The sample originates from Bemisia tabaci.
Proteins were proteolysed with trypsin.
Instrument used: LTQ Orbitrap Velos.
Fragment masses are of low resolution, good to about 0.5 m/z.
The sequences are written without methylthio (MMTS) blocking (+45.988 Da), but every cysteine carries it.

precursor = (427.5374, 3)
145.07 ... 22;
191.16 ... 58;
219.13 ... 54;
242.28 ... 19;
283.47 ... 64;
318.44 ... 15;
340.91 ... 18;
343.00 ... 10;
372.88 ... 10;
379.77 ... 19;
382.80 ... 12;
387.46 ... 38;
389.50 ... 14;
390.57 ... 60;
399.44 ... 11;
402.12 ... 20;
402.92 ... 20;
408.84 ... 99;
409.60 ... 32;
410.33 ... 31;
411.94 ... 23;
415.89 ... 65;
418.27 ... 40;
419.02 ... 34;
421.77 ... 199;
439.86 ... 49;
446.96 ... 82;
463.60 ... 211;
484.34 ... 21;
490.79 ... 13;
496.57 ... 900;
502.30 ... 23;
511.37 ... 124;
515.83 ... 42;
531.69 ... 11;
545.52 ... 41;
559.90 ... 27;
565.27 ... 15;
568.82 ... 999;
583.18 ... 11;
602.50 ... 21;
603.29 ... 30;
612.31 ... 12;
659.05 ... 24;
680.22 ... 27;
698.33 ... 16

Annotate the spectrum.
680.22 y5; 446.96 y7++; 511.37 y8++; 568.82 y9++; 408.84 y10+++; 145.07 b2; 421.77 parent-H2O+++

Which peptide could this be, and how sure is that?
* GSDEIVDCIRK (prob. 0.99)

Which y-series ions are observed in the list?
y5, y7, y8, y9 and y10.